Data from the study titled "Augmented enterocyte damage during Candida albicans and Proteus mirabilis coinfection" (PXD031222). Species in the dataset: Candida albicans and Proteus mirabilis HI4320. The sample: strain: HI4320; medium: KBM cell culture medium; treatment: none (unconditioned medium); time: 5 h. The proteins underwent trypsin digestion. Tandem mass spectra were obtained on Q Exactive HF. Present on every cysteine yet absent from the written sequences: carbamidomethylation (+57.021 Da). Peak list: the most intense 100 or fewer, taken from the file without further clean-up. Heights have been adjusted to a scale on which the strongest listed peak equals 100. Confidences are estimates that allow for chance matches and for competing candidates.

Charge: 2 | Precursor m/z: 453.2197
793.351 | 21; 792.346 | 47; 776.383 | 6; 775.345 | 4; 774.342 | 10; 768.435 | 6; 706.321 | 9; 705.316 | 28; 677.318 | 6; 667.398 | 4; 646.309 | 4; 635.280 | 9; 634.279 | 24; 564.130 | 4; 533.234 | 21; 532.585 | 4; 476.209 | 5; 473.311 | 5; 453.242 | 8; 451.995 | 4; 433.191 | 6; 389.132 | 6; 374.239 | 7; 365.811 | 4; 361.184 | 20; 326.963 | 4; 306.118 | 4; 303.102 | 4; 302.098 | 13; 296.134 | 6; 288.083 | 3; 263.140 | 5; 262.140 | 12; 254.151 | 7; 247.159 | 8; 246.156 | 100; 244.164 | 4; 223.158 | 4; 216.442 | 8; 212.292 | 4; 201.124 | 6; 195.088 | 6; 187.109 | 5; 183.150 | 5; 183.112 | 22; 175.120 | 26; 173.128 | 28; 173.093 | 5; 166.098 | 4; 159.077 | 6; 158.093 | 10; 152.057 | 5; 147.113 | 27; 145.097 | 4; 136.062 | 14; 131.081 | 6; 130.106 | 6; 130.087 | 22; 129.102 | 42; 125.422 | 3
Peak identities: 175.120 y1 +R, 246.156 y2 +A, 361.184 y3 +D, 476.209 y4 +D, 533.234 y5 +G, 634.279 y6 +T, 705.316 y7 +A, 792.346 y8 +S, 201.124 b2 +IS, 158.093 y1-NH3, 774.342 y8-H2O, 183.112 b2-H2O, 254.151 b3-H2O, 173.128 a2, 244.164 a3, 131.081 internal SA-CO, 145.097 internal AT-CO, 159.077 internal SA, 173.093 internal AT, 288.083 internal GDD, 302.098 internal DDA, 389.132 internal TGDD, 247.159 y2 iso1, 303.102 internal DDA iso1, 635.280 y6 iso1, 706.321 y7 iso1, 775.345 y8-H2O iso1, 793.351 y8 iso1
Suggested sequence: ISATGDDAR
Assignment confidence: 99%
Alternatives: nothing close
Elemental formula: C35H60N12O16; Intensity explained: 65%; Protein match: DNA gyrase subunit B (gyrB, B4F0U8); Position in protein: 308-316; Measured neutral mass: 904.425 Da; Order not shown by the fragments: none
Looks chimeric with: HTGHVGGIK, 2+, precursor 453.25. Ions: 147.113 y1, 296.134 b3, 374.239 y4, 473.311 y5, 646.309 b7, 768.435 y8